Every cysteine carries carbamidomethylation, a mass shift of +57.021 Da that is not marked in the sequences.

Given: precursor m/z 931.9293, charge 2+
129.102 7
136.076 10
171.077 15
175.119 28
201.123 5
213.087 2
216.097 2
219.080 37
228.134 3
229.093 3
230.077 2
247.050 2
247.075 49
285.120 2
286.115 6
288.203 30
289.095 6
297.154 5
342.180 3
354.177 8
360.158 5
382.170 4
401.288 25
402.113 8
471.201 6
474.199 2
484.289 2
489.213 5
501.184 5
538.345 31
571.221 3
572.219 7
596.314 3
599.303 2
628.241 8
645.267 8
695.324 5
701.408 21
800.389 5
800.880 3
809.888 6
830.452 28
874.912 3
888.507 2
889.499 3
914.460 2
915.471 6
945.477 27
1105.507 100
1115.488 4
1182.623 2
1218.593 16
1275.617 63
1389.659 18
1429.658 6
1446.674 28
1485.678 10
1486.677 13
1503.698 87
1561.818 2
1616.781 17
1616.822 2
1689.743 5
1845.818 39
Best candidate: DMLGGNGICDEYHIIR (confidence 0.99)
Calculated mass: 1861.8451 Da
Intensity explained: 79%
Backbone bonds with an ion: 14 of 15
Organism: Nematostella vectensis
Order taken from the database: D1-M2
Peaks accounted for: 175.119 y1, 288.203 y2, 401.288 y3, 538.345 y4, 701.408 y5, 830.452 y6, 945.477 y7, 1105.507 y8, 1218.593 y9, 1275.617 y10, 1389.659 y11, 1446.674 y12, 1503.698 y13, 1616.781 y14, 247.075 b2, 360.158 b3, 474.199 b5, 645.267 b7, 1429.658 y12-NH3, 1485.678 y13-H2O, 1486.677 y13-NH3, 800.389 y14-NH3 2+, 571.221 b6-NH3, 628.241 b7-NH3, 219.080 a2, 228.134 int(LGG), 229.093 int(GGN), 286.115 int(GGNG), 136.076 Y immonium

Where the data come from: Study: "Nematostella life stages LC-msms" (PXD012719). The sample was sourced from Nematostella vectensis. Digestion enzyme: trypsin. Instrument of acquisition: Q Exactive. Fragments with a clear isotope pattern were recalculated as singly charged ions.